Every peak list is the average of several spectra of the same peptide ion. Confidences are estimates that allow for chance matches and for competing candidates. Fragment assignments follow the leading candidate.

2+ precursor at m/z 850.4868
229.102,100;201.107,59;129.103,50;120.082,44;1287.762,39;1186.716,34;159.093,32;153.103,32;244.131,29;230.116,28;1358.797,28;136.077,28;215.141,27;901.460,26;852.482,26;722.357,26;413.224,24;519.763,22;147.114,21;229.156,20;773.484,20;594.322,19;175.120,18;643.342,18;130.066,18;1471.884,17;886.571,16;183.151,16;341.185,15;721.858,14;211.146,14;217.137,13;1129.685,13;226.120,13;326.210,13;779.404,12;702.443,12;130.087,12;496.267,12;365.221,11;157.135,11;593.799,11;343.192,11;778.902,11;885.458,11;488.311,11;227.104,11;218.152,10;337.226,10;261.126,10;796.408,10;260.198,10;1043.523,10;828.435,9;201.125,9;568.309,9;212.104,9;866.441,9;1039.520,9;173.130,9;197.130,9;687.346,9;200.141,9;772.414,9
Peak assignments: 129.103 y1-H2O | 130.087 y1-NH3 | 147.114 y1 | 201.107 a2 | 212.104 int ATG-H2O | 226.120 int GSV-H2O | 229.102 b2 | 230.116 int ATG | 244.131 int GSV | 260.198 y2 | 413.224 b4 | 488.311 y4 | 702.443 y6 | 773.484 y7 | 796.408 b9-H2O | 886.571 y8 | 1129.685 y11 | 1186.716 y12 | 1287.762 y13 | 1358.797 y14 | 1471.884 y15
Peptide matches:
#1 PMLATGGSVIATIDLLK | 99%
Calculated mass: 1698.9590 Da | Share of listed intensity explained: 45% | Bonds covered: 11 of 16 | From protein: Uracil phosphoribosyltransferase (upp, P0A8F0) | Protein positions: 131-147

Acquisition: The origin of the sample is Escherichia coli. Fragmentation type: HCD.